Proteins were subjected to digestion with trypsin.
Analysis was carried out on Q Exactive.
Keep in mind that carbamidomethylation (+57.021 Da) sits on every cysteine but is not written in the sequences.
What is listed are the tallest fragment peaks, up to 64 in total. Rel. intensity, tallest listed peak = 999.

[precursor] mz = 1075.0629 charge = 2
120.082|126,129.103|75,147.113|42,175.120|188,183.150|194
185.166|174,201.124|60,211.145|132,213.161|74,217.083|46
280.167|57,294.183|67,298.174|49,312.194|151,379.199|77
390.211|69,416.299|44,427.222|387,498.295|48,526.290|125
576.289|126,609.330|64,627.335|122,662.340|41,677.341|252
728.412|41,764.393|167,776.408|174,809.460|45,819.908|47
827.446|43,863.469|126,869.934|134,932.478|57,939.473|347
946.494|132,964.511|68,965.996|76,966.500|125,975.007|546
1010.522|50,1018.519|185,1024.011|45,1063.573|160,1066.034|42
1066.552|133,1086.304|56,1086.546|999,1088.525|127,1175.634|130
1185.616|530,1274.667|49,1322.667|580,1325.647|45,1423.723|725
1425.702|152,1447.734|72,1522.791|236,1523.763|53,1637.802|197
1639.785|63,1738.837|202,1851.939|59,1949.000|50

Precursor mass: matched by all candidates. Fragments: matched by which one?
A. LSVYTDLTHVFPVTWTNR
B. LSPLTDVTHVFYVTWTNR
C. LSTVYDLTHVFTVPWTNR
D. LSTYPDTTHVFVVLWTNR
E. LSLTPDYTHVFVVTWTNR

B, LSPLTDVTHVFYVTWTNR.

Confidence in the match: 99%
Annotated peaks: 1086.546: y8 | 1423.723: y11 | 1322.667: y10 | 975.007: y16^2+ | 1185.616: y9 | 427.222: internal-PLTD | 939.473: y7 | 677.341: y5 | 1522.791: y12 | 1738.837: y14 | 1637.802: y13 | 183.150: internal-PL-CO | 175.120: y1 | 1018.519: y17^2+ | 776.408: y6 | 1063.573: b10 | 312.194: internal-PLT | 869.934: y14^2+ | 1066.552: p-NH3^2+ | 946.494: b9-H2O | 211.145: internal-PL | 576.289: y4 | 120.082: imm F | 526.290: internal-PLTDV | 966.500: y16-NH3^2+ | 627.335: b6 | 965.996: y16-H2O^2+ | 390.211: y3 | 964.511: b9 | 294.183: internal-PLT-H2O | 609.330: b6-H2O | 201.124: b2 | 1851.939: y15 | 280.167: b3-H2O | 1949.000: y16 | 298.174: b3 | 217.083: internal-TD | 827.446: b8 | 1066.034: p-H2O^2+